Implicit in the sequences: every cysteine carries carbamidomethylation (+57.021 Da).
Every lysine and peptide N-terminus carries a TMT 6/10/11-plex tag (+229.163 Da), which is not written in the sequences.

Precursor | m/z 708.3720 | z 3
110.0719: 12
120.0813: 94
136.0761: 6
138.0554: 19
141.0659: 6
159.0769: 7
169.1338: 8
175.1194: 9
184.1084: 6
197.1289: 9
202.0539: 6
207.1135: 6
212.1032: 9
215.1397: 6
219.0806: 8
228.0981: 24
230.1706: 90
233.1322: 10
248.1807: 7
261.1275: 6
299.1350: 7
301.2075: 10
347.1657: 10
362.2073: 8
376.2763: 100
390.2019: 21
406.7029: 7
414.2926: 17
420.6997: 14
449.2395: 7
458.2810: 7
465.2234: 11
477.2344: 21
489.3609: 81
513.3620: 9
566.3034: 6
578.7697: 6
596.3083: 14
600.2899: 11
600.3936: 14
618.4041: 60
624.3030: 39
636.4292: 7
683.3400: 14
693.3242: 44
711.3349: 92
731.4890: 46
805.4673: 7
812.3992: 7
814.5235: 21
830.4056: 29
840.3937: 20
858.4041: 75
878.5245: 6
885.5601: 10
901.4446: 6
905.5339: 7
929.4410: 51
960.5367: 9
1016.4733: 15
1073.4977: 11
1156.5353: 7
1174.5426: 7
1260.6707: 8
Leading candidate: CSFSFASGTAM(+15.99)LELK - 0.99
Modified residues: oxidation on M11; Monoisotopic mass: 2122.0844 Da; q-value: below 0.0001; Order taken from the database: none
Identified fragments:
m/z 376.28: y1
m/z 489.36: y2
m/z 618.40: y3
m/z 731.49: y4
m/z 878.52: y5
m/z 390.20: b1
m/z 477.23: b2
m/z 624.30: b3
m/z 711.33: b4
m/z 858.40: b5
m/z 929.44: b6
m/z 1016.47: b7
m/z 1073.50: b8
m/z 1174.54: b9
m/z 600.39: y3-H2O
m/z 814.52: y5-CH4SO
m/z 885.56: y6-CH4SO
m/z 693.32: b4-H2O
m/z 840.39: b5-H2O
m/z 1156.54: b9-H2O
m/z 362.21: a1
m/z 449.24: a2
m/z 596.31: a3
m/z 683.34: a4
m/z 830.41: a5
m/z 901.44: a6
m/z 141.07: internal AS-H2O
m/z 159.08: internal AS
m/z 219.08: internal AM(+15.99)
m/z 233.13: internal M(+15.99)L-CO
m/z 261.13: internal M(+15.99)L
m/z 120.08: imm. F
m/z 230.17: tag ion

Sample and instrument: The origin of the sample is Mus musculus. Conditions of this sample: material: skeletal muscle. The protease here was trypsin. Recorded on Q Exactive HF.